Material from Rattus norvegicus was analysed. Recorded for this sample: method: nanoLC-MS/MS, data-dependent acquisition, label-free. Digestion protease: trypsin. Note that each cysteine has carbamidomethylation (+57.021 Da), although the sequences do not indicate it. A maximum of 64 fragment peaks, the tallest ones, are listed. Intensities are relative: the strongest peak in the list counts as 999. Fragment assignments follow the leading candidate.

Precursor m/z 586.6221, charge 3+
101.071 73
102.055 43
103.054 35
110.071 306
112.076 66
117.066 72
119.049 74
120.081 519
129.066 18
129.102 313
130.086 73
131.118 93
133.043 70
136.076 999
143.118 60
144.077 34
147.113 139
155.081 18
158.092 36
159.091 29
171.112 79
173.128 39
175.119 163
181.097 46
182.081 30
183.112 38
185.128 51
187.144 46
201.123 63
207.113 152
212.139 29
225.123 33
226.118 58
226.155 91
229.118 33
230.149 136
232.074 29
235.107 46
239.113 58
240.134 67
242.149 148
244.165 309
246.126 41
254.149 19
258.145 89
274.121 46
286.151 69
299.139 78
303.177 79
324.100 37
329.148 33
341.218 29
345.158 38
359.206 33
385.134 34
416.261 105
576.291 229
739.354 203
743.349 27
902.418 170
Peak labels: imm(Q) at 101.071 | imm(E) at 102.055 | imm(C(cam)) at 133.043 | imm(Y) at 136.076 | y1-NH3 at 158.092 | y1 at 175.119 | b2-NH3 at 225.123 | b2 at 242.149 | y2-NH3 at 286.151 | y2 at 303.177 | b3 at 341.218 | y3 at 416.261 | y4 at 576.291 | y5 at 739.354 | b7 at 743.349 | y6 at 902.418
Leading candidate: LQVEDTGIYYCLQR (0.99)
Modifications: only the fixed ones
Elemental formula: C77H120N20O25S
Precursor mass error: -0.5 ppm
Intensity explained: 40%
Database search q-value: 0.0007
Species: Rattus norvegicus